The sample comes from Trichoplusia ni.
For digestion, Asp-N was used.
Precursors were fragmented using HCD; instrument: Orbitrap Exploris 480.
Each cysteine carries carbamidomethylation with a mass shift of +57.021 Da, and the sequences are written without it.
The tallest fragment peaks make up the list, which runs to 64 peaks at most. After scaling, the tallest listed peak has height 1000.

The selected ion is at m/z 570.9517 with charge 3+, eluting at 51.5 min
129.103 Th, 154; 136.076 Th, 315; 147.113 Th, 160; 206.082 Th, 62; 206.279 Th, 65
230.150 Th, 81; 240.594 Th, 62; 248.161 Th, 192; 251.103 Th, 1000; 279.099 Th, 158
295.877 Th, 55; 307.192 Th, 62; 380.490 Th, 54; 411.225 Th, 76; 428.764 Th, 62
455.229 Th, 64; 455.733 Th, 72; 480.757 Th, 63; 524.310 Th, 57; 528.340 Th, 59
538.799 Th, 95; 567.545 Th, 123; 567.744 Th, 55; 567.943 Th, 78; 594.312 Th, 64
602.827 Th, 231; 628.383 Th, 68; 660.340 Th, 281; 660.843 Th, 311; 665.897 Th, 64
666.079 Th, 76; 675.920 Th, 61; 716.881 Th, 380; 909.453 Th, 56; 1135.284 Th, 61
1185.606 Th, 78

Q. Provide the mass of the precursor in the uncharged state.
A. Using (m/z − 1.00728) × 3, the mass is 1709.833 Da.

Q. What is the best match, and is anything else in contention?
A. DYIDQGRNPQLYTK (0.99)

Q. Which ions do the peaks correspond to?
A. y1-H2O (129.103), imm(Y) (136.076), y1 (147.113), y2-H2O (230.150), y2 (248.161), a2 (251.103), b2 (279.099), y3 (411.225), y4 (524.310), y9 2+ (538.799), y10-NH3 2+ (594.312), y10 2+ (602.827), y11 2+ (660.340), y11 2+ isotope (660.843), y12 2+ (716.881)

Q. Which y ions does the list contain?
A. y1, y2, y3, y4, y9, y10, y11 and y12.

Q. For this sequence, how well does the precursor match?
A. The error is -2.4 ppm, given a calculated m/z of 570.9530.

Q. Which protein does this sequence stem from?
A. Mediator of RNA polymerase II transcription subunit 10 (LOC113497474, A0A7E5VWX4), residues 69 to 82.

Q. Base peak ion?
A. That's a2 at m/z 251.103, in other words the first 2 residues (DY), charge 1+, minus CO.